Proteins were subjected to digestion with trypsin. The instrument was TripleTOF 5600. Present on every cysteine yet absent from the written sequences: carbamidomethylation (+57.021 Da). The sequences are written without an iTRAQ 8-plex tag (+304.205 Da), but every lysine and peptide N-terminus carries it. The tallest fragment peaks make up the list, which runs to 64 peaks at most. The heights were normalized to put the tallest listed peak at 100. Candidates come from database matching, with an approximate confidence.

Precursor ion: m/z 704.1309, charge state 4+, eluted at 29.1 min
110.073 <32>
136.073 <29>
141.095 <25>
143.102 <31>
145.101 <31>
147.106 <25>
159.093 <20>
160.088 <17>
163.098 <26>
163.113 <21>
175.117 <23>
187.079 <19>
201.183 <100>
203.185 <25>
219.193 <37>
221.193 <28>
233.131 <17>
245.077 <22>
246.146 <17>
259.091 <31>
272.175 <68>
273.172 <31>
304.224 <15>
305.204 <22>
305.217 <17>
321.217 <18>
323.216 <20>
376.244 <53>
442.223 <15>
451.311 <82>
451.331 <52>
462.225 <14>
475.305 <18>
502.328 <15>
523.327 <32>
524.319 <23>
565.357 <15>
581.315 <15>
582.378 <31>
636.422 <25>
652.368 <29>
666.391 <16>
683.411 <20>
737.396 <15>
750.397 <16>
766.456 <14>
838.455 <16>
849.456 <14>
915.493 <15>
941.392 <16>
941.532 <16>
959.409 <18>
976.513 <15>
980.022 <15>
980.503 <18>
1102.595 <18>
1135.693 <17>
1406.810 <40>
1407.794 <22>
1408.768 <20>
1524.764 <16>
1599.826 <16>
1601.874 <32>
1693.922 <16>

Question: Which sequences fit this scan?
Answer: AFLSDSKDELDEATTMK [very strong, 99%]

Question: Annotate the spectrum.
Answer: 451.311 [y1]; 683.411 [y3]; 376.244 [b1]; 523.327 [b2]; 838.455 [b5]; 1601.874 [b9]; 915.493 [b11^2]; 980.022 [b12^2]; 666.391 [y3-NH3]; 766.456 [y4-H2O]; 849.456 [b10-NH3^2]; 305.217 [intact tag]

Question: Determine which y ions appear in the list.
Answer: y1 and y3.

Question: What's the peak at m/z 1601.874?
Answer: m/z 1601.874 = b9; the first 9 residues (AFLSDSKDE), charge 1+.